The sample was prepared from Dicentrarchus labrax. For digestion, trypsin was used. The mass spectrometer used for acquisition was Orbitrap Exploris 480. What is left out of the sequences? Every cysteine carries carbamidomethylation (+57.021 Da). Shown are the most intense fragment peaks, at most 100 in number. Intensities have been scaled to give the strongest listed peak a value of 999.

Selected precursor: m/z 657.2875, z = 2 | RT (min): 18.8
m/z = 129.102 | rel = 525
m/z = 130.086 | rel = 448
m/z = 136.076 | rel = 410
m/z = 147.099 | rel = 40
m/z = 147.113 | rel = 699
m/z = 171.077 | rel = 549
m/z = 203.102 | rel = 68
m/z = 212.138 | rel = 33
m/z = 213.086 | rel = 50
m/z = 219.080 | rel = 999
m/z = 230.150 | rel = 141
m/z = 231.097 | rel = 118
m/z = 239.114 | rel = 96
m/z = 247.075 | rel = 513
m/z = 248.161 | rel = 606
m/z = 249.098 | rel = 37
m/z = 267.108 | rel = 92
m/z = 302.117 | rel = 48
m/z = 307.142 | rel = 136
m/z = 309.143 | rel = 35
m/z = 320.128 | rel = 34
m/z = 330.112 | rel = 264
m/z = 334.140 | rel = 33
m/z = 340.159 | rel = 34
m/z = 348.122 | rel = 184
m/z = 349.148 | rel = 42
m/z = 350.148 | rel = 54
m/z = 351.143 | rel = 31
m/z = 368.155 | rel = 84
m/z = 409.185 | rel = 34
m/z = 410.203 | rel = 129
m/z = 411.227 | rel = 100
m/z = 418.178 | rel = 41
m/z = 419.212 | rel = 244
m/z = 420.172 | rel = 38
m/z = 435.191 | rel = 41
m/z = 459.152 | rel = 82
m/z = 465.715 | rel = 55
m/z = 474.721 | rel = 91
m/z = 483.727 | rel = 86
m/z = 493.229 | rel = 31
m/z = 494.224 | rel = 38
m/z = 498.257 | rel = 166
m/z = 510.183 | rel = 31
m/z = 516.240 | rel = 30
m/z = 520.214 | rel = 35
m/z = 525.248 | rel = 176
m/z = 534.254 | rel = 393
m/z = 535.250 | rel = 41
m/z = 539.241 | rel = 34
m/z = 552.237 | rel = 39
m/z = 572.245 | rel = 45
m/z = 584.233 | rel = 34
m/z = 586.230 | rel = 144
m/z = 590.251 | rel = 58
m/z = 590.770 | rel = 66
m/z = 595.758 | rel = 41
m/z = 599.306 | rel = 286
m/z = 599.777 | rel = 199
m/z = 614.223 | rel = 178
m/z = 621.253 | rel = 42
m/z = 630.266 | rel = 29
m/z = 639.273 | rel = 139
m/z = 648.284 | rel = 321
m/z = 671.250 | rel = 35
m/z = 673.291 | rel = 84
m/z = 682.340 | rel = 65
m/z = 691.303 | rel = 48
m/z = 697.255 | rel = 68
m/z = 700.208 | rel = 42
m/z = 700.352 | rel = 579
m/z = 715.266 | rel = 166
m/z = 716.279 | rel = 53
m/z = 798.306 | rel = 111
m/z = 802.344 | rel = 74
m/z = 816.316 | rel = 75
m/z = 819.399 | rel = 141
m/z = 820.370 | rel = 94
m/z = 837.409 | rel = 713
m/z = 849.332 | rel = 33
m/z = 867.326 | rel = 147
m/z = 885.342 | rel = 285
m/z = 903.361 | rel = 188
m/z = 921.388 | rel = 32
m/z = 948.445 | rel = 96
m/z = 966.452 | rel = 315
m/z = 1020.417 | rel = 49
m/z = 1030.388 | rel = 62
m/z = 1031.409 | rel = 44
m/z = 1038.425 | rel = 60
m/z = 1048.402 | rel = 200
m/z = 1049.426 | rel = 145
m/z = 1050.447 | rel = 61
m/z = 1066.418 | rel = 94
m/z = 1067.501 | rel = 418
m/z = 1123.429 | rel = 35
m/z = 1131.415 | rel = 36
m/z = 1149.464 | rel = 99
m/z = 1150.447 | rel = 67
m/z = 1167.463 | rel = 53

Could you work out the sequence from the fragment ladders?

With a charge of 2+, the precursor at m/z 657.2875 amounts to 1312.560 Da as a neutral molecule.

Reading from the C-terminal end, the y series starts at water plus a proton (19.018):
y1 147.113: +128.095 = K
y2 248.161: +101.048 = T
y3 411.227: +163.066 = Y
y4 498.257: +87.030 = S
y5 599.306: +101.049 = T
y6 700.352: +101.046 = T
y7 837.409: +137.057 = H
y8 966.452: +129.043 = E
y9 1067.501: +101.049 = T
Delta mass, final y ion to intact peptide (MH+): 246.07 = tentatively D + M, order unknown

b ions, from the N-terminus, starting at a proton (1.007):
b2 247.075: +246.068 = tentatively D + M, order unknown
b3 348.122: +101.047 = T
b5 614.223: +266.101 = tentatively E + H, order unknown
b6 715.266: +101.043 = T
b7 816.316: +101.050 = T
b8 903.361: +87.045 = S
b9 1066.418: +163.057 = Y
b10 1167.463: +101.045 = T
Subtract the last b ion from the whole peptide (MH+, less water): 128.09 = K

The steps fix [246.068 Da]TEHTTSYTK, where a mass stands for residues that they leave open.

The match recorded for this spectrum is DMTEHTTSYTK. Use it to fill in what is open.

246.068 Da is DM, whose residues add up to 246.067.
Whole peptide: calculated 1312.561 Da, measured 1312.560.

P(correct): 0.99
Peak annotations:
mz,ion
129.102,y(1)-H2O
130.086,y(1)-NH3
136.076,Imm-Y
147.113,y(1)
203.102,int TT
213.086,int TE-H2O
219.080,a(2)
230.150,y(2)-H2O
231.097,int TE
239.114,int HT
247.075,b(2)
248.161,y(2)
249.098,int EH-H2O
267.108,int EH
320.128,a(3)
330.112,b(3)-H2O
340.159,int HTT
348.122,b(3)
350.148,int TEH-H2O
368.155,int TEH
410.203,y(7)-H2O 2+
411.227,y(3)
419.212,y(7) 2+
459.152,b(4)-H2O
474.721,y(8)-H2O 2+
483.727,y(8) 2+
498.257,y(4)
525.248,y(9)-H2O 2+
534.254,y(9) 2+
584.233,b(10) 2+
586.230,a(5)
590.770,y(10)-H2O 2+
599.306,y(5)
599.777,y(10) 2+
614.223,b(5)
648.284,parent-H2O 2+
682.340,y(6)-H2O
697.255,b(6)-H2O
700.352,y(6)
715.266,b(6)
798.306,b(7)-H2O
816.316,b(7)
819.399,y(7)-H2O
837.409,y(7)
885.342,b(8)-H2O
903.361,b(8)
948.445,y(8)-H2O
966.452,y(8)
1038.425,a(9)
1048.402,b(9)-H2O
1066.418,b(9)
1067.501,y(9)
1149.464,b(10)-H2O
1167.463,b(10)